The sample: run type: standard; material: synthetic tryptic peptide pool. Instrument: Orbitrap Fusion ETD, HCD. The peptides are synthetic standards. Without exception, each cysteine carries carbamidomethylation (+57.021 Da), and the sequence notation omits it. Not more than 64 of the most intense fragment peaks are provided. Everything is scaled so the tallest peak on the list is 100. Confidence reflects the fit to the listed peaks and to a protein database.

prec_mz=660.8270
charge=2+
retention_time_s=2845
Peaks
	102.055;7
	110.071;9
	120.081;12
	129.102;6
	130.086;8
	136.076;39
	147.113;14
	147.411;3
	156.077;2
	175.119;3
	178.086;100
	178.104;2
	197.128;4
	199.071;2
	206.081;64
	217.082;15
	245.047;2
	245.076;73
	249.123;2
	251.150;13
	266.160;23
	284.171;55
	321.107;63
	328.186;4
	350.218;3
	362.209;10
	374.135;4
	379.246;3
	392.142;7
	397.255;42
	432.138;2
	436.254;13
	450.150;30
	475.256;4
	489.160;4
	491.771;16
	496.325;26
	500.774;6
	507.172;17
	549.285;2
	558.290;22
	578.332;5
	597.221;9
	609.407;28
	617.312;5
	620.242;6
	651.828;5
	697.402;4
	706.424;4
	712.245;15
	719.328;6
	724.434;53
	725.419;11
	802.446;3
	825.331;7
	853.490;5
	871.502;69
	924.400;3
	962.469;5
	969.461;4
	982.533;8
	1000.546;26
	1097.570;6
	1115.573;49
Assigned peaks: 147.113: y1 +K, 284.171: y2 +H, 397.255: y3 +L, 496.325: y4 +V, 609.407: y5 +L, 724.434: y6 +D, 871.502: y7 +F, 436.254: y7^2, 1000.546: y8 +E, 500.774: y8^2, 1115.573: y9 +D, 558.290: y9^2, 206.081: b1 +(ac)-Y, 321.107: b2 +D, 450.150: b3 +E, 597.221: b4 +F, 712.245: b5 +D, 825.331: b6 +L, 924.400: b7 +V, 129.102: y1-H2O, 130.086: y1-NH3, 266.160: y2-H2O, 379.246: y3-H2O, 706.424: y6-H2O, 853.490: y7-H2O, 982.533: y8-H2O, 491.771: y8-H2O^2, 1097.570: y9-H2O, 549.285: y9-H2O^2, 432.138: b3-H2O, 178.086: a1, 217.082: int(DE-CO), 245.076: int(DE), 251.150: int(LH), 328.186: int(DLV), 350.218: int(VLH), 374.135: int(DEF-H2O), 392.142: int(DEF), 475.256: int(FDLV), 507.172: int(DEFD), 102.055: imm E, 110.071: imm H, 120.081: imm F, 136.076: imm Y
Leading candidate: (ac)-YDEFDLVLHK [85%]
PTMs: acetylation on the N-terminus; Formula: C62H89N13O19; Monoisotopic mass: 1319.6398 Da; Error: -0.2 ppm; Matched intensity: 92%; Cleavages seen: 9 of 9; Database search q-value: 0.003; Measured neutral mass: 1319.639 Da; Order taken from the database: none